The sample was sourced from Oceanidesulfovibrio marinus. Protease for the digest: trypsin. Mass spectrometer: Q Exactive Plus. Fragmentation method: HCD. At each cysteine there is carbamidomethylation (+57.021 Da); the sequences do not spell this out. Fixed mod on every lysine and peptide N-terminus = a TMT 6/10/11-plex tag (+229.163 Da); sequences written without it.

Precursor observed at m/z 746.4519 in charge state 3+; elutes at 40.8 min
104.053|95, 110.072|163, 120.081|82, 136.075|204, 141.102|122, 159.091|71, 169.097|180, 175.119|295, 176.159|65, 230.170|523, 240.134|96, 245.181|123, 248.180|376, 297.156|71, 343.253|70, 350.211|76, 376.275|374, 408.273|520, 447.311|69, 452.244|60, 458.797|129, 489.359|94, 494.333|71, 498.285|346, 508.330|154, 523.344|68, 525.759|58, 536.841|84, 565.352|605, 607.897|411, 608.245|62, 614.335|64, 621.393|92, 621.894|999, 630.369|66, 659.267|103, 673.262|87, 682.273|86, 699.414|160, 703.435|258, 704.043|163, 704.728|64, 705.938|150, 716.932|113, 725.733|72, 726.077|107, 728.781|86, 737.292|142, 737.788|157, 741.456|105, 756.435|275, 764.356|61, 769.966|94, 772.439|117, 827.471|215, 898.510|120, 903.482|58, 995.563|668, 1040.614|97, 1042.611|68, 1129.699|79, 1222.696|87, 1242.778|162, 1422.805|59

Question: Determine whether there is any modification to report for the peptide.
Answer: No, there is none to report.

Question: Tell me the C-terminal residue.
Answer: Arginine [R].

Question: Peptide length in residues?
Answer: 19 residues in total.

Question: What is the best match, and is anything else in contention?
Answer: LKDTVGGLPAAGPAGSVLR
Est. probability: 0.99
Other candidates: -

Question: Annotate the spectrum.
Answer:
internal-PA-28: 141.102
internal-PA: 169.097
y1: 175.119
tag ion: 230.170
internal-PAA: 240.134
internal-PAAG: 297.156
b1: 343.253
y7(2+): 350.211
b3(2+): 408.273
b4(2+): 458.797
y11(2+): 498.285
b5(2+): 508.330
b6(2+): 536.841
b7(2+): 565.352
b8(2+): 621.894
y7: 699.414
b10(2+): 705.938
b11(2+): 741.456
y8: 756.435
b12(2+): 769.966
y9: 827.471
y10: 898.510
y11: 995.563
b7: 1129.699
y14: 1222.696
b8: 1242.778
y16: 1422.805

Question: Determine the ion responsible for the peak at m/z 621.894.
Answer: The peak at m/z 621.894 is the ion b8(2+), which here means the first 8 residues (LKDTVGGL), charge 2+.

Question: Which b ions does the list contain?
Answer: b1, b3, b4, b5, b6, b7, b8, b10, b11 and b12.